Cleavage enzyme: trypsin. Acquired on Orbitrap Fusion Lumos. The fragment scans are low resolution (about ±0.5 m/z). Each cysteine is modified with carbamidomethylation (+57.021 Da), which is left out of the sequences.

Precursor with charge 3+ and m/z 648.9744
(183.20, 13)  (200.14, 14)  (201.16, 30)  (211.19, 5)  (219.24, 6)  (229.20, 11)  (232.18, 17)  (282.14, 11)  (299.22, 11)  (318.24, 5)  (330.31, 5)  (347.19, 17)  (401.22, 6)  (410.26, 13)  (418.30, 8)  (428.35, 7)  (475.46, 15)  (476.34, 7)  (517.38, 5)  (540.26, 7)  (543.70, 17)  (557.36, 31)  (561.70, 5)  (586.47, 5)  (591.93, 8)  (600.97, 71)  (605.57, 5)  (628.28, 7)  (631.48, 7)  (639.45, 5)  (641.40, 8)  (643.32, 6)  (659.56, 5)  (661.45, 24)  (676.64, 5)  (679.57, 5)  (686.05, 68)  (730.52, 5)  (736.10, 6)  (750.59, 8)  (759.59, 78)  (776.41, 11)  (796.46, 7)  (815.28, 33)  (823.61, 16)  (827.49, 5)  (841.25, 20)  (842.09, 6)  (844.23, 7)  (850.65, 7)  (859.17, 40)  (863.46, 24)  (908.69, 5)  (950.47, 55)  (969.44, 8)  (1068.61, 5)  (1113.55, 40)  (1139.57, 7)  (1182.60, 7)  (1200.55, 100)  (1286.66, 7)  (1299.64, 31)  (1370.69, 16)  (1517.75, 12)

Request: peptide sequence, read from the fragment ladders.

From precursor m/z 648.9744 and charge 3+, the neutral mass comes to 1943.901 Da.

For the y series, read from the C-terminus and start from water plus a proton (19.018):
y2 232.18: +213.16 = a mass that would fit G + R, or N + V
y3 347.19: +115.01 = D
y4 475.46: +128.27 = K/Q
y5 661.45: +185.99 = W
y6 776.41: +114.96 = D
y7 863.46: +87.05 = S
y8 950.47: +87.01 = S
y9 1113.55: +163.08 = Y
y10 1200.55: +87.00 = S
y11 1299.64: +99.09 = V
y12 1370.69: +71.05 = A
y13 1517.75: +147.06 = F
From: last y ion; to: whole peptide (MH+); difference: 427.16 = an unresolved gap

b fragments, read from the N-terminus, starting with one proton (1.007):
b2 229.20: +228.19 = a mass that would fit D + L/I, or E + V, or M + P, or N + N
b4 428.35: +199.15 = a mass that would fit A + K/Q

Result: [228.19 Da][199.15 Da]FAVSYSSDW(K/Q)D[213.16 Da], incomplete where a mass is shown.

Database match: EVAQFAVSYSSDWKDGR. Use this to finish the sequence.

EV weighs 228.111, for the gap of 228.19.
AQ weighs 199.096, for the gap of 199.15.
GR weighs 213.123, for the gap of 213.16.
Its calculated mass is 1943.901 Da, and the precursor gives 1943.901.

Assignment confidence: firm
Ion assignments:
201.16	a2
211.19	b2-H2O
229.20	b2
232.18	y2
282.14	b3-H2O
347.19	y3
410.26	b4-H2O
428.35	b4
475.46	y4
557.36	y9++ or b5-H2O
591.93	y10-H2O++
600.97	y10++
628.28	b6-H2O
641.40	y11-H2O++
661.45	y5
686.05	y12++
736.10	b13++
750.59	y13-H2O++
759.59	y13++
776.41	y6
823.61	y14++
859.17	y15++
863.46	y7
908.69	y16++
950.47	y8
1113.55	y9
1182.60	y10-H2O
1200.55	y10
1299.64	y11
1370.69	y12
1517.75	y13